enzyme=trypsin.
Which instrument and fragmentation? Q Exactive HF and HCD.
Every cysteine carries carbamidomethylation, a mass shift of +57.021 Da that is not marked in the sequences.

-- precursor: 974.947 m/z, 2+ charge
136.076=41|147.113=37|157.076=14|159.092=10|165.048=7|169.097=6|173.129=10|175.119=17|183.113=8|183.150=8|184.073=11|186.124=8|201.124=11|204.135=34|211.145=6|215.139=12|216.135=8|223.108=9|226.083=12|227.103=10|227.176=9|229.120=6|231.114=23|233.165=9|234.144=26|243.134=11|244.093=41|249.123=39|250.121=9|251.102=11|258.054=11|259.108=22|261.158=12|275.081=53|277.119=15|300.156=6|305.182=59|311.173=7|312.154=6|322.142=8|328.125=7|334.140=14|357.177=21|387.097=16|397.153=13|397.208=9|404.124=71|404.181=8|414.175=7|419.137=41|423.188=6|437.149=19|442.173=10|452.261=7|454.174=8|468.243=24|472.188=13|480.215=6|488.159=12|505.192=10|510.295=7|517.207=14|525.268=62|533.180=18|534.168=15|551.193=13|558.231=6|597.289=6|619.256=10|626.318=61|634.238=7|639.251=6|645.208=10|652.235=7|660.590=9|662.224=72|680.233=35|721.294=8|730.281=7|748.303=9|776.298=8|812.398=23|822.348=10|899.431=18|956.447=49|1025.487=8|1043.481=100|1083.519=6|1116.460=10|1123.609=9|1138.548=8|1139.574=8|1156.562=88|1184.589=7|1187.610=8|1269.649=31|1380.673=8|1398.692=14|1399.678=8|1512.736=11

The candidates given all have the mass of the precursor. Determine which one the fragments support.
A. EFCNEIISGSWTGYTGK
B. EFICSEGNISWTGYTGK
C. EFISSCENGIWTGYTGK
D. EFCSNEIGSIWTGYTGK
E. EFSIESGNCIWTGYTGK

Pick A, EFCNEIISGSWTGYTGK. b and y ion matches: 18 for A, 9 for B, 8 for C, 10 for D and 8 for E.

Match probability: 99%
Peak labels: {"Y immonium": 136.076, "y1": 147.113, "W immonium": 159.092, "int(IS-CO)": 173.129, "int(IS-H2O)": 183.113, "y2-H2O": 186.124, "int(IS)": 201.124, "y2": 204.135, "int(EI-CO)": 215.139, "int(NE-H2O)": 226.083, "int(II)": 227.176, "int(EI)": 243.134, "int(NE)": 244.093, "a2": 249.123, "b2-H2O": 259.108, "int(CN)": 275.081, "b2": 277.119, "y3": 305.182, "int(TGY)": 322.142, "int(NEI)": 357.177, "int(CNE)": 404.124, "b3-H2O": 419.137, "int(TGYT)": 423.188, "b3": 437.149, "y4": 468.243, "int(CNEI)": 517.207, "y5": 525.268, "b4-H2O": 533.180, "b4-NH3": 534.168, "b4": 551.193, "y6": 626.318, "b5-H2O": 662.224, "b5": 680.233, "b6-NH3": 776.298, "y7": 812.398, "y8": 899.431, "y9": 956.447, "y10": 1043.481, "y11-H2O": 1138.548, "y11": 1156.562, "y12": 1269.649, "y13-H2O": 1380.673, "y13": 1398.692, "y14": 1512.736}